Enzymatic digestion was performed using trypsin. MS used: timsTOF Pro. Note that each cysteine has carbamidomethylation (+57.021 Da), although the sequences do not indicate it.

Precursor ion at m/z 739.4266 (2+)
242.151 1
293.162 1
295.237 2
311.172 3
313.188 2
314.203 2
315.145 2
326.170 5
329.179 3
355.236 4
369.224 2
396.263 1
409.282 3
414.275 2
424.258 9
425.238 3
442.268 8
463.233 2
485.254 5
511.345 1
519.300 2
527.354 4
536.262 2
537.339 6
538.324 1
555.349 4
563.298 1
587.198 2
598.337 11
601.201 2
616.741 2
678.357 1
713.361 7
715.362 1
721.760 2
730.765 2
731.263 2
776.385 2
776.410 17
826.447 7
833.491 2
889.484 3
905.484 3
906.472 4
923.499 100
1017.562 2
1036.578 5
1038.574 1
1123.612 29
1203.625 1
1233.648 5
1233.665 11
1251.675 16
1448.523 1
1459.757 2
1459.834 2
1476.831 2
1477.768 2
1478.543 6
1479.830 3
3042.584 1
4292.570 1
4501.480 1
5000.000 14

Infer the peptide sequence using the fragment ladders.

With a charge of 2+, the precursor at m/z 739.4266 amounts to 1476.839 Da as a neutral molecule.

From the C-terminus, the y series, with water plus one proton (19.018) as its origin:
y ion 485.254: +466.236 = residues not identified by this step
y ion 598.337: +113.083 = L/I
y ion 713.361: +115.024 = D
y ion 826.447: +113.086 = L/I
y ion 923.499: +97.052 = P
y ion 1036.578: +113.079 = L/I
y ion 1123.612: +87.034 = S
y ion 1251.675: +128.063 = Q
Step from the final y ion to the whole peptide (MH+): 226.17 = maybe L/I + L/I

b ions: N-terminus first, starting mass one proton (1.007):
b ion 355.236: +354.229 = residues not identified by this step
b ion 442.268: +87.032 = S
b ion 555.349: +113.081 = L/I

Reading, N- to C-terminus: {226.17}QSLPLDL{466.236} (unresolved stretches are given as masses). Any L could be I.

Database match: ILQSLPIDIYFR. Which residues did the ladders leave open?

The gap of 226.17 is IL, calculated 226.168.
The gap of 466.236 is YFR, calculated 466.233.
Total: 1476.834 Da calculated, 1476.839 Da from the precursor.

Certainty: confident, 99%
Fragment assignments:
int LQ: 242.151
int PID: 326.170
b_3: 355.236
a_4: 414.275
b_4-H2O: 424.258
b_4-NH3: 425.238
b_4: 442.268
y_3: 485.254
a_5: 527.354
b_5-H2O: 537.339
b_5-NH3: 538.324
b_5: 555.349
y_4: 598.337
y_5: 713.361
y_6: 826.447
y_7-H2O: 905.484
y_7-NH3: 906.472
y_7: 923.499
y_8: 1036.578
y_9: 1123.612
y_10-H2O: 1233.665
y_10: 1251.675